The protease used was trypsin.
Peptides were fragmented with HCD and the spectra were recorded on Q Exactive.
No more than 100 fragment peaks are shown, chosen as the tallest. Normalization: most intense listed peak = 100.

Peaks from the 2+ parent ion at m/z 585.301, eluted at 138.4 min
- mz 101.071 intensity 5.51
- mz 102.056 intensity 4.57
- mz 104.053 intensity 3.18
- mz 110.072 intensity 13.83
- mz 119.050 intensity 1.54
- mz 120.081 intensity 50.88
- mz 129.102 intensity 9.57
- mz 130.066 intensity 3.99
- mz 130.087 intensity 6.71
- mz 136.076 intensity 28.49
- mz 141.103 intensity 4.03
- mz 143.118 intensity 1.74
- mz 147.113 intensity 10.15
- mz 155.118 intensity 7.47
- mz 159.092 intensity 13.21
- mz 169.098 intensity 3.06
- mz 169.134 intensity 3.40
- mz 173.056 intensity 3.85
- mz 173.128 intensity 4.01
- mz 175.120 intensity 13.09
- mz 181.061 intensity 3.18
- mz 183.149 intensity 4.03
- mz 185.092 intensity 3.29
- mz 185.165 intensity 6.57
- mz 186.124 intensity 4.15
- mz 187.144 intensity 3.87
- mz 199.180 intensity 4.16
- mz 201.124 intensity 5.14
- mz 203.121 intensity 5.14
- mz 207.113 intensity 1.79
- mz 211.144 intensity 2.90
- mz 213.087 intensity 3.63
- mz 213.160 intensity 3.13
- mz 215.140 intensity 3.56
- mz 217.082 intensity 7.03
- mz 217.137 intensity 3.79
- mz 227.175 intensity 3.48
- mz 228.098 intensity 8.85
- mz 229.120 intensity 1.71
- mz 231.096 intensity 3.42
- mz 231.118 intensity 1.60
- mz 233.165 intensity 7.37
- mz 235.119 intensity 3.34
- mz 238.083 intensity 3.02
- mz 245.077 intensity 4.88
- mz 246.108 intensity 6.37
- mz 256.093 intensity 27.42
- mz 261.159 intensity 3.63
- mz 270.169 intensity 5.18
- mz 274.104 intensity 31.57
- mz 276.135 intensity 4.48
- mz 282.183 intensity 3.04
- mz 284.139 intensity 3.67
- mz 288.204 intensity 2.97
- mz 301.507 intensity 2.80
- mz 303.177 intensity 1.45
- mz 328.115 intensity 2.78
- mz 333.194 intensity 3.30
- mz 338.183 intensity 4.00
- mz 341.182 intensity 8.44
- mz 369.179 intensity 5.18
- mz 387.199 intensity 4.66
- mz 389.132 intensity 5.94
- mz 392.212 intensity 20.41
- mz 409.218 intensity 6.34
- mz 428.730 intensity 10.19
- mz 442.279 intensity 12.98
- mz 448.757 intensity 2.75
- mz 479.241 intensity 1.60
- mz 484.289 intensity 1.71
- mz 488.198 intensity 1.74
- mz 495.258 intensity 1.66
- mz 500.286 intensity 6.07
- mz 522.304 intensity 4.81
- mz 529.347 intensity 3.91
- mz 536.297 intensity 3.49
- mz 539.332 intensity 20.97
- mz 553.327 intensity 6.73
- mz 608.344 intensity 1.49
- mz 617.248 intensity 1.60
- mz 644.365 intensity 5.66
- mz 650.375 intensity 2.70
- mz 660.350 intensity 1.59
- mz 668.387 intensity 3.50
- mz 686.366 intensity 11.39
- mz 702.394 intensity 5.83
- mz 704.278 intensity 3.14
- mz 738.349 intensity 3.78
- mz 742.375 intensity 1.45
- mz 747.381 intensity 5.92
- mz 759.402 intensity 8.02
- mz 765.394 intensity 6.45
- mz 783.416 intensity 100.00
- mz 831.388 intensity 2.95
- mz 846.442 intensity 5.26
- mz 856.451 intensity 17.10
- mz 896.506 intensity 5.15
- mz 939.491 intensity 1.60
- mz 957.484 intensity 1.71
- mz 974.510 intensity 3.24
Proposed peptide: SGELPWLRPD
Probability correct: 99%
Modifications: none; Calculated monoisotopic mass: 1168.5877 Da; Share of listed intensity explained: 36%; Cleavages seen: 6 of 9; Species: Gallus gallus; Neutral mass: 1168.587 Da; Cleavage: one end was not made by the enzyme
Explained peaks: 783.416 b7, 274.104 b3, 256.093 b3-H2O, 392.212 y6²⁺, 159.092 Imm-W, 686.366 y5, 553.327 internal PWLR, 765.394 b7-H2O, 246.108 a3, 500.286 y4, 369.179 b4-H2O, 896.506 y7, 387.199 y3, 102.056 Imm-E, 213.087 y2-H2O, 231.096 y2, 448.757 y7²⁺, 939.491 b8